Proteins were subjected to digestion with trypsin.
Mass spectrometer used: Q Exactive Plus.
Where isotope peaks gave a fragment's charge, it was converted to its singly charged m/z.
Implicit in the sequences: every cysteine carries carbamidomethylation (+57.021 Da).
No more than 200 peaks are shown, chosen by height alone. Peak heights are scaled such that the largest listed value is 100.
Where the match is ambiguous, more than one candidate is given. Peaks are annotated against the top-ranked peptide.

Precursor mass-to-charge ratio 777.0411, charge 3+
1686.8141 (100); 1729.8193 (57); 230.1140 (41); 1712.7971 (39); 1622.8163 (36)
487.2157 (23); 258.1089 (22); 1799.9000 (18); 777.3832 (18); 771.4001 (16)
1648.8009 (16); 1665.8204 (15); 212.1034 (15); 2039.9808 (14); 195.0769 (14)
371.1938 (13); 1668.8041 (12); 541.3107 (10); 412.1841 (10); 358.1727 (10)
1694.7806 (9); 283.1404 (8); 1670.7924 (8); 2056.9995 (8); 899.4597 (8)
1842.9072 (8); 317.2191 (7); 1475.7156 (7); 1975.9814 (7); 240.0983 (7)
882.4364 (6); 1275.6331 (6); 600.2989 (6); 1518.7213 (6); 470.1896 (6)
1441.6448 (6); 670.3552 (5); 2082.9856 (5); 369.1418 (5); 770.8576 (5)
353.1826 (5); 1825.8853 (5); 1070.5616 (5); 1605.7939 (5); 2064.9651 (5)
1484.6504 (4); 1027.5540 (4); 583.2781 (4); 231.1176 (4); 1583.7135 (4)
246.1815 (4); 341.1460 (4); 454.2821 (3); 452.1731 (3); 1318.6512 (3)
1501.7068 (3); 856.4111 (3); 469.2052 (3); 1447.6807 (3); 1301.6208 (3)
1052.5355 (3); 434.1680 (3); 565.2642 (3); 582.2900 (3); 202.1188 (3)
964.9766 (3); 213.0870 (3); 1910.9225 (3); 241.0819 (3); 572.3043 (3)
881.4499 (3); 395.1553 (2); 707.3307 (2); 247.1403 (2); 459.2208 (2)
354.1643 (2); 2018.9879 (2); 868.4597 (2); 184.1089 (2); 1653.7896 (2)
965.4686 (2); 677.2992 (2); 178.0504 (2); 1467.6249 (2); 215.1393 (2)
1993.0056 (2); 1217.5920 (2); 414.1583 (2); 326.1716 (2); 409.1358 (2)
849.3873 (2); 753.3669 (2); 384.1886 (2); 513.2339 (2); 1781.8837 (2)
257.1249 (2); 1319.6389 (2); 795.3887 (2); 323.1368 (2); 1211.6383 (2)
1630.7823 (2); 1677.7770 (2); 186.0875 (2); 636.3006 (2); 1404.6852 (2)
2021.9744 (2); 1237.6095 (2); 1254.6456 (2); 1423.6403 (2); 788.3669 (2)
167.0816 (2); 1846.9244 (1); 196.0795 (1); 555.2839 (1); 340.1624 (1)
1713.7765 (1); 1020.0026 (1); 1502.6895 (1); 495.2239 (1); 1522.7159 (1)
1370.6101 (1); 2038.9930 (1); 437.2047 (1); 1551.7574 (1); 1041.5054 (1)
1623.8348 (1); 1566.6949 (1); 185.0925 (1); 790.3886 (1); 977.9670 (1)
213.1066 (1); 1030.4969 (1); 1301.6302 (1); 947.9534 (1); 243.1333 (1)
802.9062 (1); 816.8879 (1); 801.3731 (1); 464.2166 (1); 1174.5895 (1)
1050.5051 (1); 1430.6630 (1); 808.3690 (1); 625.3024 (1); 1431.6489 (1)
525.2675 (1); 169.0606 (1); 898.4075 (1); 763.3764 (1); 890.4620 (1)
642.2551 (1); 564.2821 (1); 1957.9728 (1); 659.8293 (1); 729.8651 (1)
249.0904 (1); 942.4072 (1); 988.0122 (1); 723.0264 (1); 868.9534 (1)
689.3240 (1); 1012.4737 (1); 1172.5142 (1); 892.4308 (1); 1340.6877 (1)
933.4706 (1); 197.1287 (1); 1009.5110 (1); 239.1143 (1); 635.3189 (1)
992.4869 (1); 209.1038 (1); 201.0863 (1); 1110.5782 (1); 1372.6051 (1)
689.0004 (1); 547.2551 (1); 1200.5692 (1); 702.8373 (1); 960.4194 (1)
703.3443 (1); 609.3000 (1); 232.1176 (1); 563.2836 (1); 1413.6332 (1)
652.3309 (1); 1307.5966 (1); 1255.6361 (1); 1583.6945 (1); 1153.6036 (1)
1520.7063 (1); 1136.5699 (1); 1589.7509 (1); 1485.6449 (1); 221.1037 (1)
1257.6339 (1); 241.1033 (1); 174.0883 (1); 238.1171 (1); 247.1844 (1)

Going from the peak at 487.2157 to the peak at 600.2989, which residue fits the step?
The two peaks differ by 113.0832; this matches leucine or isoleucine (L/I), residue mass 113.0841.

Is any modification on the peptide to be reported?
Yes. Modification(s): oxidation on M11 and carbamylation on K12.

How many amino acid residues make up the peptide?
Peptide length = 20 residues.

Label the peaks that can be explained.
246.1815 y2+ | 317.2191 y3+ | 454.2821 y4+ | 541.3107 y5+ | 670.3552 y6+ | 771.4001 y7+ | 899.4597 y8+ | 1070.5616 y9+ | 1217.5920 y10+ | 609.3000 y10++ | 1318.6512 y11+ | 659.8293 y11++ | 1447.6807 y12+ | 1518.7213 y13+ | 816.8879 y14++ | 1729.8193 y15+ | 1842.9072 y16+ | 1050.5051 y18++ | 230.1140 b2+ | 358.1727 b3+ | 487.2157 b4+ | 600.2989 b5+ | 882.4364 b8+ | 1430.6630 b12+ | 881.4499 y8-H2O+ | 1153.6036 y10-CH4SO+ | 1200.5692 y10-NH3+ | 1254.6456 y11-CH4SO+ | 1301.6208 y11-NH3+ | 1501.7068 y13-NH3+ | 808.3690 y14-NH3++ | 1665.8204 y15-CH4SO+ | 1712.7971 y15-NH3+ | 856.4111 y15-H2O++ | 1825.8853 y16-NH3+ | 977.9670 y17-NH3++ | 2082.9856 y18-NH3+ | 1041.5054 y18-H2O++ | 212.1034 b2-H2O+ | 213.0870 b2-NH3+ | 340.1624 b3-H2O+ | 341.1460 b3-NH3+ | 469.2052 b4-H2O+ | 470.1896 b4-NH3+ | 582.2900 b5-H2O+ | 583.2781 b5-NH3+ | 1413.6332 b12-NH3+ | 770.8576 b13-H2O++ | 202.1188 a2+ | 459.2208 a4+ | 572.3043 a5+ | 186.0875 internal NA | 201.0863 internal AE | 209.1038 internal HA | 215.1393 internal EI-CO | 240.0983 internal QE-H2O | 243.1333 internal EI | 249.0904 internal TM(+15.99) | 257.1249 internal QQ | 258.1089 internal QE | 283.1404 internal PNA | 353.1826 internal QEI-H2O | 371.1938 internal QEI | 412.1841 internal PNAE | 513.2339 internal PNAET | 213.1066 b2-H2O+ 13C | 231.1176 b2+ 13C | 241.1033 internal QE-H2O 13C | 247.1844 y2+ 13C

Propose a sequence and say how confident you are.
TQQEIPNAETM(+15.99)K(+43.01)QTESHAVK
Certainty: 0.90
Competing matches: none in contention

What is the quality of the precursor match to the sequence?
Computed m/z 777.0411, giving -0.1 ppm error.

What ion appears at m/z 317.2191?
What appears at m/z 317.2191 is y3+, namely the last 3 residues (AVK), charge 1+.

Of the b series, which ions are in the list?
b2, b3, b4, b5, b8 and b12.

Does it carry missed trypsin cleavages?
None were missed.